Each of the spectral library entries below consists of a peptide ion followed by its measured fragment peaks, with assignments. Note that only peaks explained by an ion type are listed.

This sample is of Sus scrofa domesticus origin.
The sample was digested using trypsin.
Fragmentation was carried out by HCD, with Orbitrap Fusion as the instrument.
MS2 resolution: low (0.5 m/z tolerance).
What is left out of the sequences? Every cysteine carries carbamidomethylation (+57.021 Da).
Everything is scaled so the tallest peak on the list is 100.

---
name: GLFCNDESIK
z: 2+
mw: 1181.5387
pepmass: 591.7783
peaks:
  - [120.22, 62, "imm(F)"]
  - [129.17, 36, "y1-H2O"]
  - [143.08, 100, "a2"]
  - [147.11, 28, "y1"]
  - [171.11, 27, "b2"]
  - [260.12, 12, "y2"]
  - [347.17, 20, "y3"]
  - [433.21, 9, "y7 2+"]
  - [476.34, 19, "y4"]
  - [477.27, 8, "y4 iso1"]
  - [507.00, 12, "y8 2+"]
  - [574.34, 10, "b5-H2O or y5-NH3"]
  - [705.37, 51, "y6"]
  - [706.44, 20, "y6 iso1"]
  - [865.42, 81, "y7"]
  - [866.43, 33, "y7 iso1"]
  - [1012.43, 36, "y8"]
  - [1013.46, 17, "y8 iso1"]
Certainty: near certain, 99%

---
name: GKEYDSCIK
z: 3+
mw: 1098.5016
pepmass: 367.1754
peaks:
  - [129.02, 100, "y1-H2O"]
  - [136.02, 64, "imm(Y)"]
  - [147.16, 41, "y1"]
  - [186.16, 17, "b2"]
  - [260.19, 24, "y2"]
  - [420.21, 13, "y3"]
  - [507.39, 20, "y4"]
  - [622.29, 9, "y5"]
Certainty: near certain, 99%

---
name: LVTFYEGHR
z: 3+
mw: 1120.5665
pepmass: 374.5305
peaks:
  - [120.16, 27, "imm(F)"]
  - [136.09, 47, "imm(Y)"]
  - [158.12, 17, "y1-NH3"]
  - [175.14, 49, "y1"]
  - [185.10, 47, "a2 or y3 2+"]
  - [213.18, 13, "b2"]
  - [221.14, 100, "y5 3+"]
  - [295.14, 6, "y2-NH3"]
  - [312.22, 6, "y2"]
  - [352.16, 7, "y3-NH3"]
  - [369.16, 34, "y3"]
  - [370.17, 9, "y3 iso1"]
  - [480.24, 9, "y4-H2O"]
  - [498.22, 35, "y4"]
  - [499.23, 12, "y4 iso1"]
  - [644.30, 5, "y5-NH3"]
  - [661.33, 48, "y5"]
  - [662.31, 20, "y5 iso1"]
  - [808.40, 6, "y6"]
  - [909.41, 5, "y7"]
Certainty: near certain, 99%

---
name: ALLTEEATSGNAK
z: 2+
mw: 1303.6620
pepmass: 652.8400
peaks:
  - [129.08, 22, "y1-H2O"]
  - [147.02, 15, "y1"]
  - [157.07, 90, "a2"]
  - [185.02, 100, "b2"]
  - [218.13, 8, "y2"]
  - [298.17, 16, "b3"]
  - [332.23, 7, "y3"]
  - [372.21, 7, "y4-NH3"]
  - [381.33, 7, "b4-H2O"]
  - [389.28, 23, "y4 or y8 2+"]
  - [399.22, 13, "b4"]
  - [476.25, 31, "y5"]
  - [477.20, 9, "y5 iso1"]
  - [510.30, 9, "b5-H2O"]
  - [577.27, 28, "y6"]
  - [578.08, 10, "y6 iso1"]
  - [648.35, 30, "y7"]
  - [649.40, 14, "y7 iso1"]
  - [759.32, 9, "y8-H2O"]
  - [760.34, 10, "y8-NH3"]
  - [777.41, 51, "y8"]
  - [778.27, 12, "y8 iso1"]
  - [888.46, 12, "a9 or y9-H2O"]
  - [906.40, 47, "y9"]
  - [907.42, 23, "y9 iso1"]
  - [1007.46, 68, "y10"]
  - [1008.41, 32, "y10 iso1"]
  - [1120.51, 22, "y11"]
  - [1121.60, 18, "y11 iso1"]
Certainty: near certain, 99%